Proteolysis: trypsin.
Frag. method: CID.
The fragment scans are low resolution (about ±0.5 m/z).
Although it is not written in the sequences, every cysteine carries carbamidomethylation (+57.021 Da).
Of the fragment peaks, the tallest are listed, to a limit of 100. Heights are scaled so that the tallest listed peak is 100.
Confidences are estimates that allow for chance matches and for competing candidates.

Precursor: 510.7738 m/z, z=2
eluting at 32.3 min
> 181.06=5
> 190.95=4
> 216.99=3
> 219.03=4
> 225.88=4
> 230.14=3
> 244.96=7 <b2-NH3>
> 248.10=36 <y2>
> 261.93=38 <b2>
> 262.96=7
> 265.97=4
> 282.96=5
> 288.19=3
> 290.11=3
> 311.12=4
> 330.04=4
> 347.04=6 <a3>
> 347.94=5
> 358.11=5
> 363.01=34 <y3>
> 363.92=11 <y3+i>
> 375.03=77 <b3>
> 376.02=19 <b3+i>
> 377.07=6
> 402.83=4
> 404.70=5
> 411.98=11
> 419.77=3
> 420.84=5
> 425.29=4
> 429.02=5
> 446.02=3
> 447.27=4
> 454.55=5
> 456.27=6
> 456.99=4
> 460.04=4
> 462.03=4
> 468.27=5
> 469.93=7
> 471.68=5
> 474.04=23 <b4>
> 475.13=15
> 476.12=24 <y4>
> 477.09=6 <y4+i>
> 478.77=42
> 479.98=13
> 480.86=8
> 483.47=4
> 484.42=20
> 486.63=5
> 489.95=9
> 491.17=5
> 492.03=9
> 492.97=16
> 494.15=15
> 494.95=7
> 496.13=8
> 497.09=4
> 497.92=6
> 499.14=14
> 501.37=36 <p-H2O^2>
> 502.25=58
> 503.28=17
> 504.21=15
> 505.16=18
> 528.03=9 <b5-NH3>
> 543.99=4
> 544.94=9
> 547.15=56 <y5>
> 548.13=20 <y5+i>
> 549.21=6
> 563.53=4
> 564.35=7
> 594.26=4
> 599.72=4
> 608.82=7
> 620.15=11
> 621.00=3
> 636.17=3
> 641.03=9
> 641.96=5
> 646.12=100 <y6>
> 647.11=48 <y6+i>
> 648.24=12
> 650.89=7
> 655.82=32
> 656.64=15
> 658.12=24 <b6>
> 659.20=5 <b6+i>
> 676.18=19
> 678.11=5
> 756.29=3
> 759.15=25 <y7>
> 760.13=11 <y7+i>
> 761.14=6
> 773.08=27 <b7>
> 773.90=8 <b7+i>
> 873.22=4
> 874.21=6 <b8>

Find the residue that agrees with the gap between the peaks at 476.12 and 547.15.
Taking the difference yields 71.03, in agreement with alanine (A), residue mass 71.04.

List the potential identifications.
1. M[Oxidation]NIVAIDTK (confidence 99%)